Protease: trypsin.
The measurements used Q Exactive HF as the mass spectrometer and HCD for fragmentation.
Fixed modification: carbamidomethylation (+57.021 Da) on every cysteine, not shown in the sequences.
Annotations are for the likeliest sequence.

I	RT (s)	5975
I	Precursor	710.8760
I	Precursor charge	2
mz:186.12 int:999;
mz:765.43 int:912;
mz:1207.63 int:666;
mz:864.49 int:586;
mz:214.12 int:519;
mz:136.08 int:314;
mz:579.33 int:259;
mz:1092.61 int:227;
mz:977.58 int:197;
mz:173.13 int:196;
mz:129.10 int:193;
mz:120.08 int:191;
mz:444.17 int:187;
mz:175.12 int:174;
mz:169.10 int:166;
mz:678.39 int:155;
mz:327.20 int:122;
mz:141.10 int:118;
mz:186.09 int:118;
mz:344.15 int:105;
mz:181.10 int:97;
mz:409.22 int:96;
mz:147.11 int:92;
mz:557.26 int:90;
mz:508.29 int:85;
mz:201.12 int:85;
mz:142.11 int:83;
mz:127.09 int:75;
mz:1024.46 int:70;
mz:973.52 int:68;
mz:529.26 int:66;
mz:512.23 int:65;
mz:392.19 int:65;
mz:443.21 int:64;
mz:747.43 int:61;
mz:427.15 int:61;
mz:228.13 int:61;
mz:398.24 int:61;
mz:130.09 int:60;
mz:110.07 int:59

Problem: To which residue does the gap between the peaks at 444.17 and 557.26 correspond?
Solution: The residue matching the gap of 113.09 is leucine or isoleucine (L/I), residue mass 113.08.

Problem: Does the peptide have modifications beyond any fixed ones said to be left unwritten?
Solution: No.

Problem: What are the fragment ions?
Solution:
175.12,y1
409.22,y3
508.29,y4
579.33,y5
678.39,y6
765.43,y7
864.49,y8
977.58,y9
1092.61,y10
1207.63,y11
214.12,b2
444.17,b4
557.26,b5
392.19,y3-17
427.15,b4-17
186.12,a2
529.26,a5
344.15,int(DDL)
443.21,int(VDDL)
136.08,immonium Y

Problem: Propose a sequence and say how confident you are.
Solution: NVDDLVSVAVYAR
Reliability: very strong

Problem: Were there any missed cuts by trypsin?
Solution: Zero missed sites.

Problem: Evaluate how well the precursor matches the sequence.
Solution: The deviation from the calculated m/z of 710.8752 is +1.2 ppm.

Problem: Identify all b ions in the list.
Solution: b2, b4 and b5.